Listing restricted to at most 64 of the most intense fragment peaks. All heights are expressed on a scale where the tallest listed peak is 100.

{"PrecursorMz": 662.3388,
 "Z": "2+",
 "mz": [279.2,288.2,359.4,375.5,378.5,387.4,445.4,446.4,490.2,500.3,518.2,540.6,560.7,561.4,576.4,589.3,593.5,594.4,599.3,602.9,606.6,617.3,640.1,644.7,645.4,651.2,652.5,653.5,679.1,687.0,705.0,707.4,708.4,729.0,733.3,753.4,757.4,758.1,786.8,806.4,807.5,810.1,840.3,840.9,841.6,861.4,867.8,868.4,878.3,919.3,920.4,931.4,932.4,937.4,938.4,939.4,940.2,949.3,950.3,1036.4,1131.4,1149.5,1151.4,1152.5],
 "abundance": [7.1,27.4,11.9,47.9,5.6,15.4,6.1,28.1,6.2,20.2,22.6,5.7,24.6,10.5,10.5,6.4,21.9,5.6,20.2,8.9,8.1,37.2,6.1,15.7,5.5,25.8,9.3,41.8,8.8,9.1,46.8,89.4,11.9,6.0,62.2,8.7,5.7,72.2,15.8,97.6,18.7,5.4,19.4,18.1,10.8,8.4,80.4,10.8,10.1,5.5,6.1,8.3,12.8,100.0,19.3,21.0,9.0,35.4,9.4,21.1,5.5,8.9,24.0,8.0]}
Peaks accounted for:
| m/z | ion |
|---|---|
| 937.4 | y8 |
| 806.4 | y7 |
| 707.4 | y6 |
| 375.5 | y3 |
| 653.5 | precursor-18(2+) |
| 617.3 | b6 |
| 949.3 | b9 |
| 446.4 | y4 |
| 288.2 | y2 |
| 1151.4 | y10 |
| 518.2 | b5 |
| 593.5 | y5 |
| 1036.4 | b10 or y9 |
| 500.3 | b5-18 |
| 599.3 | b6-18 |
| 938.4 | y8 isotope |
| 807.5 | y7 isotope |
| 932.4 | b9-17 |
| 708.4 | y6 isotope |
| 576.4 | y10(2+) or y5-17 |
| 878.3 | b8 |
| 950.3 | b9 isotope |
| 1149.5 | b11 |
| 861.4 | b8-17 |
| 931.4 | b9-18 |
| 1152.5 | y10 isotope |
| 589.3 | a6 |
| 490.2 | a5 |
| 920.4 | y8-17 |
| 594.4 | y5 isotope |
| 1131.4 | b11-18 |
| 919.3 | y8-18 |
Likeliest peptide: TADVMVNFASLR 0.99
Elemental formula: C57H94N16O18S; Mass error: -1.7 ppm; Explained intensity: 58%; Bond coverage: 9 of 11; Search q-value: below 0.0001; Taxon: Bemisia tabaci; Residues whose order the peaks leave open: T1-A2, D3-V4

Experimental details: The sample analysed here came from Bemisia tabaci. Proteolytic enzyme: trypsin. Run on LTQ Orbitrap Velos. MS2 resolution: low (0.5 m/z tolerance).